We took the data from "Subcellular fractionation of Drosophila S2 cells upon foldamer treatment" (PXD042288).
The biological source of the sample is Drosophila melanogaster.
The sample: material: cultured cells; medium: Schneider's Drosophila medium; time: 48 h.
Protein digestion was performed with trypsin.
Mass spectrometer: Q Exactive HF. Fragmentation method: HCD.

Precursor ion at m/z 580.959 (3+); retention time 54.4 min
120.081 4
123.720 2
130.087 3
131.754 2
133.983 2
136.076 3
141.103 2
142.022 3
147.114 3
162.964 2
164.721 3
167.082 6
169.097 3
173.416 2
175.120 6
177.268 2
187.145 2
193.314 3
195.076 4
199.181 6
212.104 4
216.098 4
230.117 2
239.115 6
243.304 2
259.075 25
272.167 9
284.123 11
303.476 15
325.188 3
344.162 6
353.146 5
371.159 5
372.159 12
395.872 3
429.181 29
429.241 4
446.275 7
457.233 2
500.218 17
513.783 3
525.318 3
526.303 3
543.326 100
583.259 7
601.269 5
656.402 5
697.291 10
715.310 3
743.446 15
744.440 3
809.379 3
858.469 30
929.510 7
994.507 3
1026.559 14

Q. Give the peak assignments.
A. internal PA-CO at 141.103, internal PA at 169.097, y1 at 175.120, b2-CH4SO at 195.076, internal NP at 212.104, internal TN at 216.098, b2 at 259.075, y5++ at 272.167, internal PAD at 284.123, a3 at 344.162, internal PADS at 371.159, b3 at 372.159, b4 at 429.181, y4 at 446.275, b5 at 500.218, y10++ at 513.783, y5-H2O at 525.318, y5-NH3 at 526.303, y5 at 543.326, b6-H2O at 583.259, b6 at 601.269, b7 at 715.310, y7 at 743.446, y8 at 858.469, y9 at 929.510, y10 at 1026.559

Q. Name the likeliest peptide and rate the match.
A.
* (-17.03)-QM(+15.99)LGATNPADSLPGTIR (0.99)

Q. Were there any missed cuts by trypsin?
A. None present.

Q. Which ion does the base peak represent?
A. Assignment for m/z 543.326: y5, i.e. the last 5 residues (PGTIR), charge 1+.

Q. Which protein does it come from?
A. Nucleoside diphosphate kinase (awd, P08879), residues 90 to 106.

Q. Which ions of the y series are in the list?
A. y1, y4, y5, y7, y8, y9 and y10.